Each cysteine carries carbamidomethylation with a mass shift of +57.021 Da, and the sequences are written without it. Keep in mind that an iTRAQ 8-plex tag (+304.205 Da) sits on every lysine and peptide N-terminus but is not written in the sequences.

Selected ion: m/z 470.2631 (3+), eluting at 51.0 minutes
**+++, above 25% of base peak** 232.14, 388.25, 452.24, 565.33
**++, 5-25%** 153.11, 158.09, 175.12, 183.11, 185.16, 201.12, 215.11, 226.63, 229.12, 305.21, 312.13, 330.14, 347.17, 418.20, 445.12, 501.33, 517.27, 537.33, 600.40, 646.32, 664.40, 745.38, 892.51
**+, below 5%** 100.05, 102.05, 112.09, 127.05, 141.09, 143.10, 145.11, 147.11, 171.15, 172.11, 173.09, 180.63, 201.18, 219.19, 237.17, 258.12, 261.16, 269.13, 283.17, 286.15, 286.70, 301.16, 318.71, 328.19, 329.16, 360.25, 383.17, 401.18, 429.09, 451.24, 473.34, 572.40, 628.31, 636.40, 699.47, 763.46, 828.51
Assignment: M[+15.9949]LVVEVAN[+0.9840]GR
Confidence: very strong, 99%
Other candidates: none
Elemental formula: C53[13C]7H105N16[15N]O19S
Error: -1.7 ppm
Matched intensity: 73%
Protein match: tRNA-splicing endonuclease subunit Sen34 (Tsen34, A0ABK0L8H2)
Position in protein: 18-27
Observed mass: 1407.767 Da
Residues the ladder does not order: none
Fragment ions: b1 (452.24) | y2 (232.14) | b2 (565.33) | y3 (347.17) | y4 (418.20) | a2 (537.33) | b3 (664.40) | VE internal (229.12) | intact tag (305.21) | y7 (745.38) | VE-CO internal (201.12) | y1 (175.12) | y1-NH3 (158.09) | y3-NH3 (330.14) | y6 (646.32) | y5 (517.27) | b2-CH4SO (501.33) | y2-NH3 (215.11) | b3-CH4SO (600.40) | b5 (892.51) | y4-NH3 (401.18) | b4 (763.46) | a3 (636.40) | imm E (102.05) | y6-H2O (628.31) | y3-H2O (329.16) | VVE internal (328.19) | imm R-NH3 (112.09) | b4-CH4SO (699.47) | b5-CH4SO (828.51)

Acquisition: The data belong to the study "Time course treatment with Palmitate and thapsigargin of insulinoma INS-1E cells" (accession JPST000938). Taxon: Rattus rattus. Sample conditions: material: INS-1E insulinoma cells; strain: INS-1E. For digestion, trypsin was used. Spectra were acquired by HCD fragmentation; the instrument was LTQ Orbitrap Velos.